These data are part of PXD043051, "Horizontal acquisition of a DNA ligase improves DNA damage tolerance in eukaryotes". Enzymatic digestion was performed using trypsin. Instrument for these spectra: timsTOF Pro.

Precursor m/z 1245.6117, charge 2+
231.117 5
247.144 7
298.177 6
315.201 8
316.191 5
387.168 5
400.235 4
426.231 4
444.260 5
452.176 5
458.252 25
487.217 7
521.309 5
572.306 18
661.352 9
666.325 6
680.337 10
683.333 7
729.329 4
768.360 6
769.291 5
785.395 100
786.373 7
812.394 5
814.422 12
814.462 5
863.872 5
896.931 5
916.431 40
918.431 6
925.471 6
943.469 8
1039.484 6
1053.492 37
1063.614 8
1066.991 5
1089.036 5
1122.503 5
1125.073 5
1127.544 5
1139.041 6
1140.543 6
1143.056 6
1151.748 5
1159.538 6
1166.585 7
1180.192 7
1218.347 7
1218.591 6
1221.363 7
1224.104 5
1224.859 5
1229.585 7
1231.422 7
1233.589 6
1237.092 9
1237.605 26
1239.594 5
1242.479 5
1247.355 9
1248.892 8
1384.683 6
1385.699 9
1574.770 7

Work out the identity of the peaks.
458.252 -> y3; 785.395 -> y6; 916.431 -> y7; 1053.492 -> y8; 1166.585 -> y9; 1237.605 -> y10; 1384.683 -> y11; 316.191 -> b3; 572.306 -> b5; 814.422 -> b7; 943.469 -> b8; 1574.770 -> b13; 768.360 -> y6-NH3; 298.177 -> b3-H2O; 426.231 -> b4-H2O; 683.333 -> b6-H2O; 925.471 -> b8-H2O; 1237.092 -> parent-NH3++; 487.217 -> internal TQQE

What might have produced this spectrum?
TLTQQELEYFALHMPTEPWR
Conf.: 99%

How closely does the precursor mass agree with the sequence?
The m/z should be 1245.6097 in theory, so the error is +1.6 ppm.

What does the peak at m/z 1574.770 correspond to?
Ion b13 is the peak at m/z 1574.770: the first 13 residues (TLTQQELEYFALH), charge 1+.